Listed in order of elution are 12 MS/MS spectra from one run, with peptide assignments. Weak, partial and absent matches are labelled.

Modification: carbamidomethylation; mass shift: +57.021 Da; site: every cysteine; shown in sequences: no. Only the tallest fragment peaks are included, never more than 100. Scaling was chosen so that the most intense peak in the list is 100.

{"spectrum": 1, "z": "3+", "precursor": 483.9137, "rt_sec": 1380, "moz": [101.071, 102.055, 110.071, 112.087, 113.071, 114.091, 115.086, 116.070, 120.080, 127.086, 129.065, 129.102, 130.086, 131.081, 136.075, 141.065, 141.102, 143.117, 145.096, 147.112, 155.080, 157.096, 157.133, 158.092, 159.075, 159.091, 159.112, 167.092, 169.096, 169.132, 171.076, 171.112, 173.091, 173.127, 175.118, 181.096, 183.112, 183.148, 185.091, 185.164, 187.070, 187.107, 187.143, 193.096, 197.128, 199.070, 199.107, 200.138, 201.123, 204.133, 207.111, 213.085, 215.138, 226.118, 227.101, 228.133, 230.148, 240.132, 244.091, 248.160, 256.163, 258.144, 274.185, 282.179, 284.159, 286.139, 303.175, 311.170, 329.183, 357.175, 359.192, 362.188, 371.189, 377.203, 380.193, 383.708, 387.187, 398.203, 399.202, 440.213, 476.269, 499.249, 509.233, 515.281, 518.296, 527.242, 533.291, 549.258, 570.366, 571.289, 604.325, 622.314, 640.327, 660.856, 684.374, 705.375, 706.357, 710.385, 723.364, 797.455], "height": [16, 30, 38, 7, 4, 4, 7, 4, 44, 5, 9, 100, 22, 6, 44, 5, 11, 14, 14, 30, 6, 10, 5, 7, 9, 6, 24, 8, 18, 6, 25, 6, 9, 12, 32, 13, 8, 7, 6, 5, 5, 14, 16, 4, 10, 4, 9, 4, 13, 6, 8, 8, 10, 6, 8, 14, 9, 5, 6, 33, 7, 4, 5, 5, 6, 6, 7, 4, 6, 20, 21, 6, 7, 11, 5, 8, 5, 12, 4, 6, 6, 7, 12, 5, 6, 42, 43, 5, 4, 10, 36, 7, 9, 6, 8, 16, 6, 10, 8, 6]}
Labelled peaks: no ion series assigned
Peptide: none found

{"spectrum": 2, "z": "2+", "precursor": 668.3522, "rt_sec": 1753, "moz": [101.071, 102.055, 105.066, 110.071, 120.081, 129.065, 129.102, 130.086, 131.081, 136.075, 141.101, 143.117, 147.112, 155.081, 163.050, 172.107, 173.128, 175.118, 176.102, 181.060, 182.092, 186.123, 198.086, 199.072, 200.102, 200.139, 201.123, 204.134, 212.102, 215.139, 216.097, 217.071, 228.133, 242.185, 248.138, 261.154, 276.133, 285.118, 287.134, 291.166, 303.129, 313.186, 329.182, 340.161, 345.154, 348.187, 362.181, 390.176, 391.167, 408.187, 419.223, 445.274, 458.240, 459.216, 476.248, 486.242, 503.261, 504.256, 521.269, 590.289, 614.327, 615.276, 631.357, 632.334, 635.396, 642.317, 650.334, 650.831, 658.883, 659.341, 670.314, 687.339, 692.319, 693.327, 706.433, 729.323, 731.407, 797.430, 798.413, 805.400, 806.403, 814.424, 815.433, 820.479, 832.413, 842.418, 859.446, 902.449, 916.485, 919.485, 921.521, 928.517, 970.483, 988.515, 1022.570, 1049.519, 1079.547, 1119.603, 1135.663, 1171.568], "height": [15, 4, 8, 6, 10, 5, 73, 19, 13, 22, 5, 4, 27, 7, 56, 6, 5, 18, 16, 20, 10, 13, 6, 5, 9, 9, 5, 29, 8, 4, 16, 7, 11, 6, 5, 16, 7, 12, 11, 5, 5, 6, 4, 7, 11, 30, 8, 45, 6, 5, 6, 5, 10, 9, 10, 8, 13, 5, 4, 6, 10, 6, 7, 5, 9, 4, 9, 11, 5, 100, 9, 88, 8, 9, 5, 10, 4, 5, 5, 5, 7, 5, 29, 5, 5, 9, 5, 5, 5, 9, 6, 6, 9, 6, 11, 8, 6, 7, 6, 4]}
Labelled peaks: 659.34 is parent-H2O 2+; 129.10 is y1-H2O; 390.18 is int. FGAN; 204.13 is y2; 147.11 is y1; 130.09 is y1-NH3; 216.10 is b2; 186.12 is y2-H2O; 287.13 is int. ANT; 120.08 is immonium F; 614.33 is b6-H2O; 276.13 is int. FGA; 198.09 is b2-H2O; 504.26 is y10 2+; 632.33 is b6; 199.07 is b2-NH3; 1171.57 is b12-H2O; 329.18 is b3
Peptide: TNIVFGANTDVGK
Certainty: toss-up, 55%

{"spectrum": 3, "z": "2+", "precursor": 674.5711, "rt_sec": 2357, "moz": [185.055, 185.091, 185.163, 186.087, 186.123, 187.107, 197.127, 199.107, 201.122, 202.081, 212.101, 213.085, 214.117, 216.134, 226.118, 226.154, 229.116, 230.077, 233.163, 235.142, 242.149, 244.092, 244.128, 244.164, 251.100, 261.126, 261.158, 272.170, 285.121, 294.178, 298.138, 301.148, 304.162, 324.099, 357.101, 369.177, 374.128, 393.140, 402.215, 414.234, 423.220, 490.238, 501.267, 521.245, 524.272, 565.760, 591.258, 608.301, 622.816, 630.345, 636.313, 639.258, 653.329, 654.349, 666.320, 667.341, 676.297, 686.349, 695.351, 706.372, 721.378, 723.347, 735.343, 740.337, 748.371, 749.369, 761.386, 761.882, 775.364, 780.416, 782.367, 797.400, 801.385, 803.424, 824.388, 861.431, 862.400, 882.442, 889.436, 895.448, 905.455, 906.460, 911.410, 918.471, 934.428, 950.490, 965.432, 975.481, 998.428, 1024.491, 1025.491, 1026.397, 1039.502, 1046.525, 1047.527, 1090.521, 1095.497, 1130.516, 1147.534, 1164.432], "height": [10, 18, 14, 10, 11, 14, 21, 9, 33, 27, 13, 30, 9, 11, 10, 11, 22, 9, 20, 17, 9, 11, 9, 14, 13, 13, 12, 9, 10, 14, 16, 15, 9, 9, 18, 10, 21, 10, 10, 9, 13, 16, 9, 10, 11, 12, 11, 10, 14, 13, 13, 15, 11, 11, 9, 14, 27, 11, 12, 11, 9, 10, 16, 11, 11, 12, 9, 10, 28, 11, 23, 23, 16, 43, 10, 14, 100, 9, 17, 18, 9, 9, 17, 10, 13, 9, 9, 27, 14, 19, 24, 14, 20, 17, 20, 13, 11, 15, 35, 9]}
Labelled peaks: no ion series assigned
Peptide: not identified

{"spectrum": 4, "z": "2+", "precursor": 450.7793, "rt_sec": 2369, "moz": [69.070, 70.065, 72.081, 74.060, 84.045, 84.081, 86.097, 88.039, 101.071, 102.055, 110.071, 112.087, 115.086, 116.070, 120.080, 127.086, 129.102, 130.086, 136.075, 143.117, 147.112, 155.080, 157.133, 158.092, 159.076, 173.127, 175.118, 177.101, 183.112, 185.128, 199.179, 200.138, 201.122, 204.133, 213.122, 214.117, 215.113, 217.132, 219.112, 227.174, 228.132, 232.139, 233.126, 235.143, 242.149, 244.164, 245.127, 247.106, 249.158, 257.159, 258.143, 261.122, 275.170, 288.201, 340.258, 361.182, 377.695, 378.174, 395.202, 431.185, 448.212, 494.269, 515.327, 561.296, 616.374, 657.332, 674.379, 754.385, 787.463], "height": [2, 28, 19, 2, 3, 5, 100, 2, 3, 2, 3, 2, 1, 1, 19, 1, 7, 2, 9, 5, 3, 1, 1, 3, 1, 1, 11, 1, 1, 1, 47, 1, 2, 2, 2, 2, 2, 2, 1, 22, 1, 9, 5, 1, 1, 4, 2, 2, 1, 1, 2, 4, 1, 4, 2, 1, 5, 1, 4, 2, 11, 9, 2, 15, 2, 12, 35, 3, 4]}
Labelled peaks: 86.10 is immonium L/I; 199.18 is a2; 674.38 is y6; 227.17 is b2; 175.12 is y1; 232.14 is y2; 787.46 is y7; 158.09 is y1-NH3; 84.05 is immonium E-H2O; 215.11 is y2-NH3; 102.06 is immonium E; 112.09 is immonium R-NH3; 201.12 is int. SI; 183.11 is int. SI-H2O; 173.13 is int. SI-CO
Peptide: LLESILGR
Certainty: long shot, 25%
Looks chimeric with: FPYVGYR/2 at m/z 451.23, with 245.13 is b2; 395.20 is y3; 494.27 is y4; 657.33 is y5; 754.39 is y6

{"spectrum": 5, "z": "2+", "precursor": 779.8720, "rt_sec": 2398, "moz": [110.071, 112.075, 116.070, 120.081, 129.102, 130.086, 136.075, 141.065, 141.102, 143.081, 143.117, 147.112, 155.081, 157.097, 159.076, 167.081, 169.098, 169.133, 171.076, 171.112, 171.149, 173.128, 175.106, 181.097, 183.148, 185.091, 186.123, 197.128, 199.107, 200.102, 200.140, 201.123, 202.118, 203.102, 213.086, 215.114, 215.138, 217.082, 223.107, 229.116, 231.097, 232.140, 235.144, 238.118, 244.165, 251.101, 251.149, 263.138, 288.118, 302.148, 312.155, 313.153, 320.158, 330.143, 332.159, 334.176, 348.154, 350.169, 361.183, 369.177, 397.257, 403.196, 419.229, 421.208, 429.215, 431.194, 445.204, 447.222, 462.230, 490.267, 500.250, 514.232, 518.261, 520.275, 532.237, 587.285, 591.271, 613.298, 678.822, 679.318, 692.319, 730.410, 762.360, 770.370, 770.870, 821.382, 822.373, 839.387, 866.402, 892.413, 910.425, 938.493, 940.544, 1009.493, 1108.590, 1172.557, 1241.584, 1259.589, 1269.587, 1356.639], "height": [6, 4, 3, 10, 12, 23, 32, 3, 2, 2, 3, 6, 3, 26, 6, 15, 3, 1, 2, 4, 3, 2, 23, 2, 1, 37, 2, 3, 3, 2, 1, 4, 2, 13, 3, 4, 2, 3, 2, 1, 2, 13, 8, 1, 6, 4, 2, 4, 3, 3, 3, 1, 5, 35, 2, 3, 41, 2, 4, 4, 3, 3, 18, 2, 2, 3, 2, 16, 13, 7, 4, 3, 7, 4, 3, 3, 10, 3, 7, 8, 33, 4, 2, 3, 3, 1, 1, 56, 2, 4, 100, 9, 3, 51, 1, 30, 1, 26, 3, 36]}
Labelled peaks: no ion series assigned
Peptide: no peptide assigned

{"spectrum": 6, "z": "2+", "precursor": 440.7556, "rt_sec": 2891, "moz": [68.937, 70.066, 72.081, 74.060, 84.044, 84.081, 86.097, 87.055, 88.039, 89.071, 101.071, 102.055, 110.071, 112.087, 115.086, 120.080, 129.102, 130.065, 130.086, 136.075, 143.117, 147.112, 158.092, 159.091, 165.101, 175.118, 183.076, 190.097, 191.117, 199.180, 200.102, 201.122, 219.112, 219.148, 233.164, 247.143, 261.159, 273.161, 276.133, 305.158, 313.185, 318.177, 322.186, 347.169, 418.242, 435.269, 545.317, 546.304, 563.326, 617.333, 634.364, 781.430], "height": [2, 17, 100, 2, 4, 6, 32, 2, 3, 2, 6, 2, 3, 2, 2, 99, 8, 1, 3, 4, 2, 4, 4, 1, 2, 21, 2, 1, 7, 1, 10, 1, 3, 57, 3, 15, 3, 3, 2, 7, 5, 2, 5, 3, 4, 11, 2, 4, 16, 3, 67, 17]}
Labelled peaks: 72.08 is immonium V; 120.08 is immonium F; 634.36 is y5; 219.15 is a2; 86.10 is immonium L/I; 175.12 is y1; 781.43 is y6; 563.33 is y4; 247.14 is b2; 435.27 is y3; 200.10 is int. AQ; 305.16 is y2-NH3; 191.12 is int. FA-CO; 101.07 is immonium Q; 322.19 is y2; 313.19 is int. AQL; 418.24 is y3-NH3; 158.09 is y1-NH3; 546.30 is y4-NH3; 84.04 is immonium Q-NH3; 219.11 is int. FA; 347.17 is int. FAQ; 233.16 is int. LF-CO; 261.16 is int. LF; 617.33 is y5-NH3; 112.09 is immonium R-NH3; 318.18 is b3; 545.32 is y4-H2O
Peptide: VFAQLFR
Certainty: very likely, 90%

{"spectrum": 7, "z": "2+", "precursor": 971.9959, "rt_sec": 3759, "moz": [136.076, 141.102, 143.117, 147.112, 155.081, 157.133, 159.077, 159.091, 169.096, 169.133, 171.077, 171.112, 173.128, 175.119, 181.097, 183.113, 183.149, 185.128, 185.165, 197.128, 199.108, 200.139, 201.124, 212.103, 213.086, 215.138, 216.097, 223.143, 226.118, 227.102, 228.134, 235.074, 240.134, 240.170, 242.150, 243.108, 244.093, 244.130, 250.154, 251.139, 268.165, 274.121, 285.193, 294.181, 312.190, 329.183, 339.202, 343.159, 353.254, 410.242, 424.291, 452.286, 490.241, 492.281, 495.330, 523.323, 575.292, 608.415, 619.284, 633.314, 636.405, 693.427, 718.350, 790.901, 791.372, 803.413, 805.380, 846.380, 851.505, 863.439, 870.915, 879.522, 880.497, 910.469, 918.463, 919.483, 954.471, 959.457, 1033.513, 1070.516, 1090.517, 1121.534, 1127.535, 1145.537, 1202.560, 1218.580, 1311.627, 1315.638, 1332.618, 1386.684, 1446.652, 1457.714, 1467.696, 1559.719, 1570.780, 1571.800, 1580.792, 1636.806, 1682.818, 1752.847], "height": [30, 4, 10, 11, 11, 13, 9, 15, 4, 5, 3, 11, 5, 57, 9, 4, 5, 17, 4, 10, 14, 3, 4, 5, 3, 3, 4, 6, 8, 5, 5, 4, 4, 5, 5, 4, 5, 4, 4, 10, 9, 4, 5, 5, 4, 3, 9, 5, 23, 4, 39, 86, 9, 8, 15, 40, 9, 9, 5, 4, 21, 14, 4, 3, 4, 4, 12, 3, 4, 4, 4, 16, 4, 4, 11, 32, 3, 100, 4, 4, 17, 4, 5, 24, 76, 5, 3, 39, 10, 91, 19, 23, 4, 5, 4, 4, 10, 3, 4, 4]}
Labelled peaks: no ion series assigned
Peptide: none found

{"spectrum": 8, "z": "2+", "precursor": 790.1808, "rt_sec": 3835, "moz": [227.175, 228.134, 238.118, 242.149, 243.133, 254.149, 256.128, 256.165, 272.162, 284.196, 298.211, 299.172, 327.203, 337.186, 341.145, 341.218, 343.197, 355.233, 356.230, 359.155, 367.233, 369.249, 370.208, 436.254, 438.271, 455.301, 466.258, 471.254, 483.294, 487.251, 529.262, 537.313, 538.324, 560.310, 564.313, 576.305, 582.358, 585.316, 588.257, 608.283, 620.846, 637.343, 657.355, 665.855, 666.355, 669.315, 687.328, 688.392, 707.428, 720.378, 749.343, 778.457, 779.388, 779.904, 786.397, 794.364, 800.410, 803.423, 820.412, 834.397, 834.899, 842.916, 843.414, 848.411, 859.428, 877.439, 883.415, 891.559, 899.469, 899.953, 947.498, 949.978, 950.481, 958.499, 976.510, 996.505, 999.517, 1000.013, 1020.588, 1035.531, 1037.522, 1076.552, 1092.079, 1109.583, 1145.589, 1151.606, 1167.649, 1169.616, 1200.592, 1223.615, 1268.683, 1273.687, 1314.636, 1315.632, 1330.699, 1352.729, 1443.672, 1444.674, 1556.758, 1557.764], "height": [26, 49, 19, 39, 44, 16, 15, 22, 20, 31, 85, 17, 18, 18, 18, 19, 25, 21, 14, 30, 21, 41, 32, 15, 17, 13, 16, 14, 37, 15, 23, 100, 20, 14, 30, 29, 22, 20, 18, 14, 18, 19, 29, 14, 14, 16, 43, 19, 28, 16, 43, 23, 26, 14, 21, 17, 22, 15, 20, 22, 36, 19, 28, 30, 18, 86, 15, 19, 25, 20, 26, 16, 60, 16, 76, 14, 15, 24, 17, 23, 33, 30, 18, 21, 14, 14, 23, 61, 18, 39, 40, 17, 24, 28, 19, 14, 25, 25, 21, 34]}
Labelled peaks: no ion series assigned
Peptide: none found

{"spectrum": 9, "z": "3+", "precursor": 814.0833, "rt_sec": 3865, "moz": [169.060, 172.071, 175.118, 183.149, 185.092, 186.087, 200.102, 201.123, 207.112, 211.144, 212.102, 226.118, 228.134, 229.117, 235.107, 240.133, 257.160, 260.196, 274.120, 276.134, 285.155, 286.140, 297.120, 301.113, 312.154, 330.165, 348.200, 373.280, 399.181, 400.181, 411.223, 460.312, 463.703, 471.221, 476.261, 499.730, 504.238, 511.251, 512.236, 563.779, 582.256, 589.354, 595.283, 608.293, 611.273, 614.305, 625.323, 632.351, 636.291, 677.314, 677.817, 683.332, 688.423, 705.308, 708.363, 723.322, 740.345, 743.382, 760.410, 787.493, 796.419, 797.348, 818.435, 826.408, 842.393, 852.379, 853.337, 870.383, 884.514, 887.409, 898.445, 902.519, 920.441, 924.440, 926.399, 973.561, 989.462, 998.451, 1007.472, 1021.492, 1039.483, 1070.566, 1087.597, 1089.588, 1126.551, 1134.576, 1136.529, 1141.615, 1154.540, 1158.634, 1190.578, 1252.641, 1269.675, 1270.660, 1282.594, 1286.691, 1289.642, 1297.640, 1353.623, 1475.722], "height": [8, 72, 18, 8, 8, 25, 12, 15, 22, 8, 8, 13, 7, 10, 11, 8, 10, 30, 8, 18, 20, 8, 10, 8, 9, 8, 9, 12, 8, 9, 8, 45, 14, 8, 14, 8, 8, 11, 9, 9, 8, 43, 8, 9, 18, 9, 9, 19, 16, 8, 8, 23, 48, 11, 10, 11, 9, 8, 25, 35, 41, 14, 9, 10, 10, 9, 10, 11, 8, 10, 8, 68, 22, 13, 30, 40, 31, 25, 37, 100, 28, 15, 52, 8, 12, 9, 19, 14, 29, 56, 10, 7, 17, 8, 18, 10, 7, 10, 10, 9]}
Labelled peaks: no ion series assigned
Peptide: unassigned

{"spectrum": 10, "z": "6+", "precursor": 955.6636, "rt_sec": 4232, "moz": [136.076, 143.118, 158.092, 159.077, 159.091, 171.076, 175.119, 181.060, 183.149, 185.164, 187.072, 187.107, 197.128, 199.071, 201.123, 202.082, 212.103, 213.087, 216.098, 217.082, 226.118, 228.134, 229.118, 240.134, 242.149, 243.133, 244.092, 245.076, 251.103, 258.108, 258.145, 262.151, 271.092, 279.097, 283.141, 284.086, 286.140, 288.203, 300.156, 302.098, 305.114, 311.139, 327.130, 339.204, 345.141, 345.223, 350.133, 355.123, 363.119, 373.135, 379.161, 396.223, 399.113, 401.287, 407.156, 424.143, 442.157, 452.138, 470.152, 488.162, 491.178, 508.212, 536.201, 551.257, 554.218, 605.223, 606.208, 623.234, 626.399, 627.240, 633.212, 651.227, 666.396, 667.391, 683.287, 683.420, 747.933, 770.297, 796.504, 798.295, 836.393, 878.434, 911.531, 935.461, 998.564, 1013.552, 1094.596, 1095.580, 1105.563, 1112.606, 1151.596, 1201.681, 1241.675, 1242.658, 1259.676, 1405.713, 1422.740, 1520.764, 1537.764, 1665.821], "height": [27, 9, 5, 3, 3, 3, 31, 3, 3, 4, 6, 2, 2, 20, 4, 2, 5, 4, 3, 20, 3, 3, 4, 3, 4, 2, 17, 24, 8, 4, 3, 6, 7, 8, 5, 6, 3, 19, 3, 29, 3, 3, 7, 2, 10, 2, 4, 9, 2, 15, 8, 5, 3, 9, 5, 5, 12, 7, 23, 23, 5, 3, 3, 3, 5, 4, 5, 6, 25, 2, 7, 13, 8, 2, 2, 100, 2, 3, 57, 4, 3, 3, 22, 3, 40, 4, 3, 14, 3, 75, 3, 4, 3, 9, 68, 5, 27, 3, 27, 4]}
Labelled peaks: no ion series assigned
Peptide: no peptide assigned

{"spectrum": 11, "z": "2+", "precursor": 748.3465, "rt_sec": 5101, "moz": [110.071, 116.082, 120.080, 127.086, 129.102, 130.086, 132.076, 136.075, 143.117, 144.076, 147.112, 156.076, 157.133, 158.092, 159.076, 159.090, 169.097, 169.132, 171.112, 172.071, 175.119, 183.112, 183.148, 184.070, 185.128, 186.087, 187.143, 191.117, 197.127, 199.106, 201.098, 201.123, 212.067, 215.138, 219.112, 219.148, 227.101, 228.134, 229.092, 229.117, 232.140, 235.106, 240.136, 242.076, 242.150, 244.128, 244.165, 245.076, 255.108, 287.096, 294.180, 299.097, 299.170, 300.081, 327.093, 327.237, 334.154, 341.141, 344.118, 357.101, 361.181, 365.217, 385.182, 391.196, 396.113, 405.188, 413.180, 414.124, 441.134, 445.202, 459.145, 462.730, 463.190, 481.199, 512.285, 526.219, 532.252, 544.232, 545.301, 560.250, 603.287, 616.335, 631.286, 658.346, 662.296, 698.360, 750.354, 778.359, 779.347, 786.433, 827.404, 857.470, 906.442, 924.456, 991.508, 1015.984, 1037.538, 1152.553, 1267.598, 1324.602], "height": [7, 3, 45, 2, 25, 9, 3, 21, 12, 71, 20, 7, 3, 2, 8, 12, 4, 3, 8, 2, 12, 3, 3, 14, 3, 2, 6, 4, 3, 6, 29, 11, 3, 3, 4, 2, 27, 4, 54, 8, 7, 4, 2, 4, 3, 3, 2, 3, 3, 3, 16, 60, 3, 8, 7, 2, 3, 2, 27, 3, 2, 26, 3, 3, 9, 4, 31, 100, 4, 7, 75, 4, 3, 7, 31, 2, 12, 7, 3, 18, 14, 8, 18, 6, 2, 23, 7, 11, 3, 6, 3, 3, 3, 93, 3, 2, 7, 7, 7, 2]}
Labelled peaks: no ion series assigned
Peptide: not identified

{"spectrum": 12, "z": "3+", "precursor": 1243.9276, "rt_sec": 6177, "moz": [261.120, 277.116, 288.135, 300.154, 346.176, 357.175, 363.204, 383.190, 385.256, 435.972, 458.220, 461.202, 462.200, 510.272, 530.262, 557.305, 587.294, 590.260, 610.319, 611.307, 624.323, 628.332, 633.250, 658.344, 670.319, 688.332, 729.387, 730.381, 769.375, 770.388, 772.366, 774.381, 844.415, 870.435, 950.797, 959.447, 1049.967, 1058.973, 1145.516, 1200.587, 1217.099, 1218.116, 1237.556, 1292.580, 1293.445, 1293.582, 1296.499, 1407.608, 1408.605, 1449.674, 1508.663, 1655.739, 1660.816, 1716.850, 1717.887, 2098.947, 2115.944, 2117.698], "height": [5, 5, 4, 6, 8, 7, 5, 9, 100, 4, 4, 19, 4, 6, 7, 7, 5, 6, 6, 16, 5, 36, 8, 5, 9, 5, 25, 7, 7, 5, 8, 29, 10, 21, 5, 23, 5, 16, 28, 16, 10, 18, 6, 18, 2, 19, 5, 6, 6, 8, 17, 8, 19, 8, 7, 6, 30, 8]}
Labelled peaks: no ion series assigned
Peptide: no confident match

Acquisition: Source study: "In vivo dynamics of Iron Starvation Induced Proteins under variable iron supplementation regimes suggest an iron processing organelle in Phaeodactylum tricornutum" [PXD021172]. Sample: Phaeodactylum tricornutum. Proteolytic enzyme: trypsin. The spectra were recorded on Q Exactive Plus.